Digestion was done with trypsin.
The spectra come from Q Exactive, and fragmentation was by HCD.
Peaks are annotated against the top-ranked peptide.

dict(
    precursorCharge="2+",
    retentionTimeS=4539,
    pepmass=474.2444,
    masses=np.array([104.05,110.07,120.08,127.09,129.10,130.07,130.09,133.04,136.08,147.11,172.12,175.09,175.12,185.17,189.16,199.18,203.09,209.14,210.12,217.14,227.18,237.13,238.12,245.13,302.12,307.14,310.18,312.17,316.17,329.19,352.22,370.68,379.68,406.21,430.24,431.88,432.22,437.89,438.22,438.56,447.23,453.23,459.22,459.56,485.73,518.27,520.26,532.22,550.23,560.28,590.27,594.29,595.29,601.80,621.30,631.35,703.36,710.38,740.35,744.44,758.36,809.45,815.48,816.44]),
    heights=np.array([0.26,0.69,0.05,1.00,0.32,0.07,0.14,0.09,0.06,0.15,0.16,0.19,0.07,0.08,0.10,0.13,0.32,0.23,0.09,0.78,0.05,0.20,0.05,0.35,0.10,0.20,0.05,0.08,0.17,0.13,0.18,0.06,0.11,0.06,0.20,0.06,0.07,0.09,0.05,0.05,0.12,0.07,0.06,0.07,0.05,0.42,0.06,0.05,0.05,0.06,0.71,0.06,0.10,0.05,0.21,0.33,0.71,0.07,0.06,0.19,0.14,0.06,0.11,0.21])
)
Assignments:
ion	m/z
imm. M	104.05
imm. C(cam)	133.04
y1	175.12
a2	217.14
b2	245.13
y3-NH3	312.17
y3	329.19
y4	430.24
y5	590.27
y6	703.36
y7	816.44
Sequence: MLIC[Carbamidomethyl]TPGR [near certain]
Modified residues: carbamidomethylation on C4
Formula: C39H70N12O11S2
Calculated monoisotopic mass: 946.4728 Da
Mass error: +1.5 ppm
Intensity explained: 32%
Bond coverage: 6 of 7
Neutral mass: 946.474 Da
Peptide ends: one end was not made by the enzyme